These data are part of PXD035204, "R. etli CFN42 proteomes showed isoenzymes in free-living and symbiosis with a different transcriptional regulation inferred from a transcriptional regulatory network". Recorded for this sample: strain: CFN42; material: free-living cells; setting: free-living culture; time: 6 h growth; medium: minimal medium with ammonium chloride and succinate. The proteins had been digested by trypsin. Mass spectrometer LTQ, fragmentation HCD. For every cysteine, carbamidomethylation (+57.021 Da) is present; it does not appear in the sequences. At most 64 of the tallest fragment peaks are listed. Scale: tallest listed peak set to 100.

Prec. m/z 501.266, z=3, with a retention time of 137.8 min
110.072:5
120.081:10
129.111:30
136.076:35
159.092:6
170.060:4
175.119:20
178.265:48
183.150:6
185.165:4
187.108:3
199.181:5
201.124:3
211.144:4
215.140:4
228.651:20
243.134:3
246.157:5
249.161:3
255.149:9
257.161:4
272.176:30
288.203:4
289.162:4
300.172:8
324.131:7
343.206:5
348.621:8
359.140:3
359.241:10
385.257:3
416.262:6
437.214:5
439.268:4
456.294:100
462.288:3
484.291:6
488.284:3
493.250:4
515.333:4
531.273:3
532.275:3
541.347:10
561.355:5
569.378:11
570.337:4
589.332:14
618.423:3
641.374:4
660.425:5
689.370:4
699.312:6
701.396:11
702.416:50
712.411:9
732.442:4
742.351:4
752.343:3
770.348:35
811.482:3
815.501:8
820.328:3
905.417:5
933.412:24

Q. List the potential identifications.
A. GHEIFDAYLPLAR, firm

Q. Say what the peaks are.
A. 175.12 [y1], 246.16 [y2], 359.24 [y3], 456.29 [y4], 228.65 [y4^2], 569.38 [y5], 732.44 [y6], 324.13 [b3], 437.21 [b4], 699.31 [b6], 770.35 [b7], 933.41 [b8], 439.27 [y4-NH3], 752.34 [b7-H2O], 742.35 [a7], 905.42 [a8], 183.15 [internal LP-CO], 211.14 [internal LP], 215.14 [internal EI-CO], 243.13 [internal EI], 110.07 [imm(H)], 120.08 [imm(F)], 136.08 [imm(Y)]